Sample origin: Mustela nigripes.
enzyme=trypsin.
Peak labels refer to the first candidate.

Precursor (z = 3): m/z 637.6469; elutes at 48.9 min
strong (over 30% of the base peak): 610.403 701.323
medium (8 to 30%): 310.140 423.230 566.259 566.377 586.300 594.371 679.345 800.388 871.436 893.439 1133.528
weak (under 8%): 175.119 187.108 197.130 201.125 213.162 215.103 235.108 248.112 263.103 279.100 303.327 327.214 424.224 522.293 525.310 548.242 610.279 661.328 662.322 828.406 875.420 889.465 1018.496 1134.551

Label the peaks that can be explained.
| m/z | ion |
|---|---|
| 175.119 | y1 |
| 423.230 | y3 |
| 586.300 | y4 |
| 701.323 | y5 |
| 800.388 | y6 |
| 871.436 | y7 |
| 1018.496 | y8 |
| 1133.528 | y9 |
| 566.259 | b5 |
| 679.345 | b6 |
| 893.439 | b8 |
| 548.242 | b5-H2O |
| 661.328 | b6-H2O |
| 662.322 | b6-NH3 |
| 875.420 | b8-H2O |
| 187.108 | VD-CO internal |
| 213.162 | LV internal |
| 215.103 | VD internal |
| 235.108 | DF-CO internal |
| 263.103 | DF internal |
| 279.100 | DY internal |
| 310.140 | PPD internal |
| 522.293 | PPDLV internal |

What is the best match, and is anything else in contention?
1. QQPPDLVDFAVDYFTR: 0.99

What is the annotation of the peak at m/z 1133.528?
m/z 1133.528 = y9; the last 9 residues (DFAVDYFTR), charge 1+.

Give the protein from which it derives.
cAMP-dependent protein kinase type II-alpha regulatory subunit (PRKAR2A, A0A8U0S4F5, Mustela putorius), residues 24 to 39.